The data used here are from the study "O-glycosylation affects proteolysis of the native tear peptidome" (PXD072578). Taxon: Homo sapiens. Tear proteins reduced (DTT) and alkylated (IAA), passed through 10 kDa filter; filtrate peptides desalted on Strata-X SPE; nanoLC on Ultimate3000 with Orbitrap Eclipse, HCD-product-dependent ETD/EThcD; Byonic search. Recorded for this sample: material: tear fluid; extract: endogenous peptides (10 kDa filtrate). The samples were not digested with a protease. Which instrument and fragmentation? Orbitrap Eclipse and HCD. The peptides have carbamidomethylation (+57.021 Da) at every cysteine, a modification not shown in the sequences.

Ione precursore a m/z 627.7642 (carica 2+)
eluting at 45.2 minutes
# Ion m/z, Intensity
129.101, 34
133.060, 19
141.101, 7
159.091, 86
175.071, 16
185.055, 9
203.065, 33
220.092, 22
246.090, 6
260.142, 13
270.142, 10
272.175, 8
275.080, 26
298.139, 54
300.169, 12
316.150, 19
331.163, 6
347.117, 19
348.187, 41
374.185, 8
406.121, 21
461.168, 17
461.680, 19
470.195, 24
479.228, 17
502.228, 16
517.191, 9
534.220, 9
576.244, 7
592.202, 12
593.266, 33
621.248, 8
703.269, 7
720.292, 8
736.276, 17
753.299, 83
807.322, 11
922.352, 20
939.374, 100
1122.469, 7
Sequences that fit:
1) DSIWCNMKSN 0.99
Formula: C51H79N15O18S2
Mass error: -2.4 ppm
Share of listed intensity explained: 87%
Source protein: Mammaglobin-B (SCGB2A1, O75556)
Taxon: Homo sapiens
Precursor neutral mass: 1253.514 Da
Assignments:
y1: 133.060
Imm-W: 159.091
a2: 175.071
b2-18: 185.055
b2: 203.065
y2: 220.092
internal-NM: 246.090
internal-MK: 260.142
internal-IW-28: 272.175
internal-CN: 275.080
b3-18: 298.139
internal-IW: 300.169
b3: 316.150
y3-17: 331.163
internal-WC: 347.117
y3: 348.187
internal-NMK: 374.185
internal-CNM: 406.121
y7-17^2: 461.680
y7^2: 470.195
y4: 479.228
b4: 502.228
y5-17: 576.244
internal-WCNM: 592.202
y5: 593.266
y6-17: 736.276
y6: 753.299
y7-17: 922.352
y7: 939.374
b9: 1122.469